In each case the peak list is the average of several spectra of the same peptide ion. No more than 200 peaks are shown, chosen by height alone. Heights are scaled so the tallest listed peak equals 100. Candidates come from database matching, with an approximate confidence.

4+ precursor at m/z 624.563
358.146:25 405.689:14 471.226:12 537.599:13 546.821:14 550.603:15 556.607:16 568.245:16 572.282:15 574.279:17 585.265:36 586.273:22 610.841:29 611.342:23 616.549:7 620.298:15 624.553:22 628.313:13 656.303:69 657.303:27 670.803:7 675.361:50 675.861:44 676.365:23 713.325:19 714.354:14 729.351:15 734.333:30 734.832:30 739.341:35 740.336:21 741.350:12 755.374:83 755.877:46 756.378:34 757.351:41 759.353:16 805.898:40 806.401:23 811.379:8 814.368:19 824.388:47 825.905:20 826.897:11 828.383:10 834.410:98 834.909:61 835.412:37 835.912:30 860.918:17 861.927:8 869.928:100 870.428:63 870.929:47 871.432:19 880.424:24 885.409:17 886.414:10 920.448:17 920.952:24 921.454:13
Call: GHYLNATAGTC[+57.0215]EEMIKRAVFAR (confidence 0.90)
Calculated mass: 2494.2209 Da; Bonds covered: 10 of 21; Protein match: Ribulose bisphosphate carboxylase large chain (rbcL, P00874); Residues: 237-258; Protein's organism: Zea mays; Order not shown by the fragments: G1-Y3, E13-R22
Fragment ions:
ion	m/z
b3	358.146
b8-H2O++	405.689
b4	471.226
y13+++	537.599
y14+++	556.607
b5-NH3	568.245
b5	585.265
b5 M+1	586.273
y10++	610.841
y10++ M+1	611.342
precursor-NH3++++	620.298
precursor++++	624.553
a6	628.313
b6	656.303
b6 M+1	657.303
y11++	675.361
y11++ M+1	675.861
y11++ M+2	676.365
a7	729.351
b7-H2O	739.341
b7-H2O M+1	740.336
b7-H2O M+2	741.350
y12++	755.374
y12++ M+1	755.877
y12++ M+2	756.378
b7	757.351
y13++	805.898
y13++ M+1	806.401
b8	828.383
y14++	834.410
y14++ M+1	834.909
y14++ M+2	835.412
y14++ M+3	835.912
y15-H2O++	860.918
y15++	869.928
y15++ M+1	870.428
y15++ M+2	870.929
y15++ M+3	871.432
b9	885.409
b9 M+1	886.414
y16++	920.448
y16++ M+1	920.952
y16++ M+2	921.454

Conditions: The sample originates from Zea mays. Method used for fragmentation: CID.